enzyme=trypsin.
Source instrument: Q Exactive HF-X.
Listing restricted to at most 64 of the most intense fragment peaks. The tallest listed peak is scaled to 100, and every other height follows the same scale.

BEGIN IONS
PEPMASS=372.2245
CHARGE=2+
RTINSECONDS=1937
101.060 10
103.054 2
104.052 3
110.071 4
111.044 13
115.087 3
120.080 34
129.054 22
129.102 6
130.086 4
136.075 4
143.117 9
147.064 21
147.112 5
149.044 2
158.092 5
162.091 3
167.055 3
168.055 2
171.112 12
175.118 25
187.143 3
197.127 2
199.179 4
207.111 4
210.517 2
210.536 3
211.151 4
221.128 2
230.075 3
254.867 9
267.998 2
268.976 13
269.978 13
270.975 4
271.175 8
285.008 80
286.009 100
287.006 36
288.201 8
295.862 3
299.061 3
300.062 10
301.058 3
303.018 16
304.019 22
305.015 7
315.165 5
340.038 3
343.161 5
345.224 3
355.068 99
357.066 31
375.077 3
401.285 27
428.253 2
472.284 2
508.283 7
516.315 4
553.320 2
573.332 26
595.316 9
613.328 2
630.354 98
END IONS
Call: LGGDILR
Assignment confidence: high
Modified residues: none
Theoretical neutral mass: 742.4337 Da
Explained intensity: 27%
Precursor neutral mass: 742.434 Da
Matched peaks:
y1: 175.12
y2: 288.20
y3: 401.29
y4: 516.32
y5: 573.33
y6: 630.35
b2: 171.11
b4: 343.16
y1-NH3: 158.09
y2-NH3: 271.18
y6-NH3: 613.33
a2: 143.12
a4: 315.17
internal GGD: 230.08